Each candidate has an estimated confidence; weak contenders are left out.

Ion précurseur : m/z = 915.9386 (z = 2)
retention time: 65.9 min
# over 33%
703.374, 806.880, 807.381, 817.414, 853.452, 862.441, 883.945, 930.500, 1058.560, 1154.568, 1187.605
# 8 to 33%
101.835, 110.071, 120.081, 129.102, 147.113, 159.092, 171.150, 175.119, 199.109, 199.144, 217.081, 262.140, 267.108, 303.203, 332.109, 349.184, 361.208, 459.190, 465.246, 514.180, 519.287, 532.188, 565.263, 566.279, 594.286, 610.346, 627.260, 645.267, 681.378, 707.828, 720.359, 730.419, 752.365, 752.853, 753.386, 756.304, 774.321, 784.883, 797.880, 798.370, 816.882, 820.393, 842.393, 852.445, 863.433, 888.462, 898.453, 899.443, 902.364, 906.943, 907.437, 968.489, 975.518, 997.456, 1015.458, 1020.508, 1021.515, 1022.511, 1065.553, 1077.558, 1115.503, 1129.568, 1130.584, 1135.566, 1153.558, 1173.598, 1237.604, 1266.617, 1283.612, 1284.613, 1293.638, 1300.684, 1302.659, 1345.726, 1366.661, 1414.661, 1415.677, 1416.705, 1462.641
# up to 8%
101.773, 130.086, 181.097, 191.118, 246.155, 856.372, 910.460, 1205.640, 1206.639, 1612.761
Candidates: {"FAPTMEWDTAAGHAVAR": 0.90}
Mass error: +5.9 ppm
Intensity explained: 25%
Bond coverage: 10 of 16
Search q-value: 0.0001
Protein's organism: Bacteroides intestinalis
Precursor neutral mass: 1829.863 Da
Order not fixed by the main ion series: P3-T4, D8-A10, G12-V15
Fragment annotation:
110.071: Imm-H
120.081: Imm-F
159.092: Imm-W
175.119: y1
191.118: a2
246.155: y2
459.190: internal PTME
610.346: y6
645.267: internal PTMEW
681.378: y7
707.828: y13^2+
797.880: y15-18^2+
798.370: y15-17^2+
806.880: y15^2+
807.381: y15^2+ iso1
842.393: y16^2+
968.489: y10
1154.568: y11
1283.612: y12
1284.613: y12 iso1
1414.661: y13
1612.761: y15
Probably co-isolated: VVEHEC(cam)TPSILGM(ox)VDK, charge 2, m/z 915.44; its peaks: y1 147.113, b2 199.144, y2 262.140, y3 361.208, b4 465.246, y5 565.263, b5 594.286, y9 975.518

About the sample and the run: The sample was digested using trypsin. Precursors were fragmented using HCD; instrument: Orbitrap Exploris 480.